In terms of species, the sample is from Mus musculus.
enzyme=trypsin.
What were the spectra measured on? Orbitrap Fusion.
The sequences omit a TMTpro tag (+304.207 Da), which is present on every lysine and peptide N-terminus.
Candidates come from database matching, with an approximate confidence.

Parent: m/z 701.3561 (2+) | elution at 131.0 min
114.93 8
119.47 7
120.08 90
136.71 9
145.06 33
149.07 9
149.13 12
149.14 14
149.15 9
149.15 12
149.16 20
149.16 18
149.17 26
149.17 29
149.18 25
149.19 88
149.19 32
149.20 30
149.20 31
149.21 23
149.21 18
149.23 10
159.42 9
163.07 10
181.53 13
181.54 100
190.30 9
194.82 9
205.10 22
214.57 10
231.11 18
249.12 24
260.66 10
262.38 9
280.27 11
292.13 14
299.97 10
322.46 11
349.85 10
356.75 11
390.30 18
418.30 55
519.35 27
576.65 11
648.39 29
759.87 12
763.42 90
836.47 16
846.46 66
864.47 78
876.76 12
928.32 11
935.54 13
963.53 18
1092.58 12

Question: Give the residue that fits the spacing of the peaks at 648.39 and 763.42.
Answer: Peak-to-peak difference 115.03; matches aspartate (D), residue mass 115.03.

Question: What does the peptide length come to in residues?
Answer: Residues: 10.

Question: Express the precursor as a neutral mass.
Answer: 1400.698 Da, the result of (m/z minus 1.00728) times 2.

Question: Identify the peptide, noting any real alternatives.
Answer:
1) ITEDTVEFGS [secure]

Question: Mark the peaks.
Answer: [(120.08, "imm(F)"), (145.06, "y2-H2O"), (163.07, "y2"), (205.10, "int FG"), (292.13, "y3-H2O"), (390.30, "a1"), (418.30, "b1"), (519.35, "b2"), (648.39, "b3"), (763.42, "b4"), (836.47, "a5"), (846.46, "b5-H2O"), (864.47, "b5"), (935.54, "a6"), (963.53, "b6"), (1092.58, "b7")]

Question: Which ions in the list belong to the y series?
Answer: y2.

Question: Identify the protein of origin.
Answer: ATP-binding cassette sub-family D member 3 (Abcd3, P55096), residues 650 to 659.